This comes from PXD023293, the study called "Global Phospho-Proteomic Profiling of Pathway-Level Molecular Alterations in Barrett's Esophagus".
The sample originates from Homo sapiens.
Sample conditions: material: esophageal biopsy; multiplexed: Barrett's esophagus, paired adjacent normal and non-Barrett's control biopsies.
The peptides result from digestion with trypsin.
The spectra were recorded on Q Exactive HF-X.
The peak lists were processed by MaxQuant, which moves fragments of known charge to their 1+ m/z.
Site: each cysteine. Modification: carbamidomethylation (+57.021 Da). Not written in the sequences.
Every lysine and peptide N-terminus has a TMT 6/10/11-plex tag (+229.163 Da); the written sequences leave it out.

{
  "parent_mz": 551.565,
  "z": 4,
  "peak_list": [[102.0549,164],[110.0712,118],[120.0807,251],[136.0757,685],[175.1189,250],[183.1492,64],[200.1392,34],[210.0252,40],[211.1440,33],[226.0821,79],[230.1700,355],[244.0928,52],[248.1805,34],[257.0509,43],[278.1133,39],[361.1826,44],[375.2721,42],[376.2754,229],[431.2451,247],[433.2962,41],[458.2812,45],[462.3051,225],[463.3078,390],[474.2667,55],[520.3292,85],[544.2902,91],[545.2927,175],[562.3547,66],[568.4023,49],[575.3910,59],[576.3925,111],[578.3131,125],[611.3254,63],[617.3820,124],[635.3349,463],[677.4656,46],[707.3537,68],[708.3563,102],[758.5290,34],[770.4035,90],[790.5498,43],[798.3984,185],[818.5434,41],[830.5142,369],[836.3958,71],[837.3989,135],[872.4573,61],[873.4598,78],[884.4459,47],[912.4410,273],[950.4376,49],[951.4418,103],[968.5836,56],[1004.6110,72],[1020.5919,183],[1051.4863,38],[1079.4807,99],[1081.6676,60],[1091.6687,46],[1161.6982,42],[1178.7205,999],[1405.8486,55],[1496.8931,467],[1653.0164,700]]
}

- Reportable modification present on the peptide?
  No, none to report.

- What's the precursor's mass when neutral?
  2202.231 Da, from (m/z − 1.00728) × 4.

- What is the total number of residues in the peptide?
  The peptide has 15 residues.

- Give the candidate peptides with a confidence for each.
  SNFGYNIPLKHLADR
Chance of being right: 99%

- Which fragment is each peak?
  110.0712 [imm. H]; 120.0807 [imm. F]; 136.0757 [imm. Y]; 175.1189 [y1]; 183.1492 [IP-28 internal]; 211.1440 [IP internal]; 230.1700 [whole tag]; 278.1133 [YN internal]; 361.1826 [y3]; 431.2451 [b2]; 474.2667 [y4]; 568.4023 [PLK internal]; 578.3131 [b3]; 611.3254 [y5]; 635.3349 [b4]; 770.4035 [a5]; 798.3984 [b5]; 818.5434 [PLKHL internal]; 884.4459 [a6]; 912.4410 [b6]; 968.5836 [y6]; 1081.6676 [y7]; 1161.6982 [y8-17]; 1178.7205 [y8]; 1405.8486 [y10]

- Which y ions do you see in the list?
  y1, y3, y4, y5, y6, y7, y8 and y10.

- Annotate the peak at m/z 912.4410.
  mz=912.4410; ion=b6; description=the first 6 residues (SNFGYN), charge 1+

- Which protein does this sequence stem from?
  Proteasome subunit alpha type-3 (PSMA3, P25788), residues 101 to 115.